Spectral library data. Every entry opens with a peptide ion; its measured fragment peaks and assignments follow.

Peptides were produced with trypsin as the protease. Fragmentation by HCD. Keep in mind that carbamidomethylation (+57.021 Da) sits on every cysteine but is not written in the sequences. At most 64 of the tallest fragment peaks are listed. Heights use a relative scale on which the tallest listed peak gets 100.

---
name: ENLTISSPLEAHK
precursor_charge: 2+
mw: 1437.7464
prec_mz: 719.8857
mz: [175.120, 187.145, 190.038, 197.130, 200.140, 215.139, 226.084, 230.113, 244.094, 266.162, 284.170, 294.146, 311.174, 320.976, 355.212, 357.174, 422.204, 433.530, 440.216, 484.255, 553.295, 628.275, 676.383, 694.386, 702.357, 781.422, 868.457, 981.535, 1082.578, 1083.596]
RelativeIntensity: [12, 18, 10, 15, 12, 21, 29, 16, 69, 12, 27, 15, 13, 9, 17, 14, 29, 10, 50, 11, 13, 10, 12, 40, 10, 27, 100, 48, 56, 17]
annotation: [null, "int. LT-CO", null, "int. LT-H2O", null, "int. LT", "b(2)-H2O", null, "b(2)", "y(2)-H2O", "y(2)", null, null, null, "y(3)", "b(3)", null, null, "b(4)-H2O", "y(4)", "b(5)-H2O", null, "y(6)-H2O", "y(6)", null, "y(7)", "y(8)", "y(9)", "y(10)", null]
Conf.: very strong